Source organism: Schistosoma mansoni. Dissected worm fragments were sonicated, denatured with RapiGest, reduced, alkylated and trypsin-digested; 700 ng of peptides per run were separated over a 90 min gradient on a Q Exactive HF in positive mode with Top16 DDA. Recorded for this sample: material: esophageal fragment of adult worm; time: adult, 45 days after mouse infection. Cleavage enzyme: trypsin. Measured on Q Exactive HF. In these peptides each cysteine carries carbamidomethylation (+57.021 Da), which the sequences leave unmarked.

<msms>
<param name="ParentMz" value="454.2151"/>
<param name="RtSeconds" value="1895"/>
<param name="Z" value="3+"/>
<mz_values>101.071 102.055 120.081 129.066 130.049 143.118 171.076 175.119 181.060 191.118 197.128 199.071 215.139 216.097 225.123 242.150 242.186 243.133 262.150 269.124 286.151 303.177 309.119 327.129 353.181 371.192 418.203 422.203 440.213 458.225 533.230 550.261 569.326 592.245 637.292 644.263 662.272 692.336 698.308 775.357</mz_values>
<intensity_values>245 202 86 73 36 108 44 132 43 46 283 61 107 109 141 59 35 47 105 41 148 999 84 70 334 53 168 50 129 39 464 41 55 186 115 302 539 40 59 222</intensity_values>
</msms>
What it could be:
#1 ELQSQLEDDQR [99%]
Monoisotopic mass: 1359.6266 Da
Matched intensity: 73%
Backbone bonds with an ion: 9 of 10
Measured neutral mass: 1359.623 Da
Order taken from the database: E1-L2
Assignments: 175.119 [y1 +R]; 303.177 [y2 +Q]; 418.203 [y3 +D]; 533.230 [y4 +D]; 662.272 [y5 +E]; 775.357 [y6 +L]; 243.133 [b2 +EL]; 371.192 [b3 +Q]; 458.225 [b4 +S]; 286.151 [y2-NH3]; 644.263 [y5-H2O]; 225.123 [b2-H2O]; 353.181 [b3-H2O]; 440.213 [b4-H2O]; 102.055 [a1]; 215.139 [a2]; 216.097 [int. QS]; 242.150 [int. LQ]; 101.071 [imm Q]